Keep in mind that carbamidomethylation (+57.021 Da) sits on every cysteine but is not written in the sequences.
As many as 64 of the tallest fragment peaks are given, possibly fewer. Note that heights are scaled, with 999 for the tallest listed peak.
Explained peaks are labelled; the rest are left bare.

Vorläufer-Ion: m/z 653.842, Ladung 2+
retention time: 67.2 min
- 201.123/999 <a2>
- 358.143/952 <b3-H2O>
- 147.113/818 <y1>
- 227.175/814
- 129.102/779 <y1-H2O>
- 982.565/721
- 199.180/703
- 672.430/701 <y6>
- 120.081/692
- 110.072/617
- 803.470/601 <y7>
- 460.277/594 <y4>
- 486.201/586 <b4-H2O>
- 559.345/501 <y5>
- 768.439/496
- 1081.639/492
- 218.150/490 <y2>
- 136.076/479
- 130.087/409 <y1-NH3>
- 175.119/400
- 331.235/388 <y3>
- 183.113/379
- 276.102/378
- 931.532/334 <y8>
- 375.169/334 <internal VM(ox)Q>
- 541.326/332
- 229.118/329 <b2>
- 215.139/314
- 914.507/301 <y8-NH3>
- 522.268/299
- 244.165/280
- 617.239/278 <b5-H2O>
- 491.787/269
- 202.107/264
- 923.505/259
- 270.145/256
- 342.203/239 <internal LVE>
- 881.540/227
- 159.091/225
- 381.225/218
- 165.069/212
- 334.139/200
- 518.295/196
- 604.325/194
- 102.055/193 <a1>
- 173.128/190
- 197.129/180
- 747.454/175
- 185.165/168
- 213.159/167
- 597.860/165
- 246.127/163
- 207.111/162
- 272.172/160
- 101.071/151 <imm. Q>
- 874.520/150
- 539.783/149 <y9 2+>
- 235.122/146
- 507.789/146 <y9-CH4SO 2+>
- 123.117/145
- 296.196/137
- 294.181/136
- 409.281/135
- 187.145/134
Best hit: EVM(ox)QMLVELAK (confident, 99%)
PTMs: oxidation on M3
Chemical formula: C56H99N13O18S2
Theoretical neutral mass: 1305.6672 Da
Matched intensity: 45%
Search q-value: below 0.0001
Apparently also in the isolation window: ILVTLLHTLER (2+), giving y1 175.119, b2 227.175, y4 518.295, y6 768.439, y8 982.565, y9 1081.639

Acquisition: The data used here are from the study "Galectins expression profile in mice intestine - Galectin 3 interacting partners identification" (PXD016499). Material from Mus musculus was analysed. Jejunum enterocyte lysates (Triton X-100/NP40); lactose-agarose pull-down with on-bead trypsin/LysC digestion, or Gal3-His Ni-NTA pull-down, SDS-PAGE band, in-gel digestion, StageTip desalting; nanoLC-MS/MS on Q Exactive HF-X or Orbitrap Fusion. Sample conditions: strain: C57BL/6; material: jejunum enterocytes. The proteins underwent trypsin digestion. Fragmentation = HCD.